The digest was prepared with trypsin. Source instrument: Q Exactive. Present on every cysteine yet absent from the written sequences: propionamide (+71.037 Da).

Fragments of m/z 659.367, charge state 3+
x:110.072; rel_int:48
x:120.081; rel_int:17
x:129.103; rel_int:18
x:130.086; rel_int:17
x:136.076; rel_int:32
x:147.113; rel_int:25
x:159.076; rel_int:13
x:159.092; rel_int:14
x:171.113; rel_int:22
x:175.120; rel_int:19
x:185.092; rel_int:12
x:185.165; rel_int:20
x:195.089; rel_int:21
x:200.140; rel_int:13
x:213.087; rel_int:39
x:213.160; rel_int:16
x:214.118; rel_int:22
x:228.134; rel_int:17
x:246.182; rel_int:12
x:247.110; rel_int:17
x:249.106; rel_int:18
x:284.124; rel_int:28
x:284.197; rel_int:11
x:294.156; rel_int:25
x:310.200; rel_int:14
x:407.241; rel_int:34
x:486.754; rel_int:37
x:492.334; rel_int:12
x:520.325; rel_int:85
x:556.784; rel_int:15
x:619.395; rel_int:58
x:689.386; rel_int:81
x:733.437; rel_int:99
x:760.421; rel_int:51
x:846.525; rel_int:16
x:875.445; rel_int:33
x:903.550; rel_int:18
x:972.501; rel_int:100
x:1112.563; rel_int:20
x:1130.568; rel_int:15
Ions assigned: y1 +K at 147.113, y2 +V at 246.182, y7 at 689.386, y8 +A at 760.421, y9 +D at 875.445, y10 +P at 972.501, y10++ at 486.754, y12 +GT at 1130.568, b2 +HG at 195.089, b3 +V at 294.156, b4 +L at 407.241, b5 +L at 520.325, b6 +V at 619.395, b6++ at 310.200, b7 +N at 733.437, b8 +L at 846.525, b9 +G at 903.550, y1-H2O at 129.103, y1-NH3 at 130.086, y12-H2O at 1112.563, y12-H2O++ at 556.784, internal GT at 159.076, internal LG at 171.113, internal PD-CO at 185.092, internal VL-CO at 185.165, internal NL-CO at 200.140, internal PD at 213.087, internal VL at 213.160, internal VN at 214.118, internal NL at 228.134, internal PDA at 284.124, imm H at 110.072
Proposed sequence: HGVLLVNLGTPDAPTSSAVK [99%]
Modifications: none
Chemical formula: C87H146N24O28
Theoretical neutral mass: 1975.0738 Da
Explained intensity: 88%
Observed mass: 1975.079 Da
Residues whose order the peaks leave open: H1-G2, P14-A18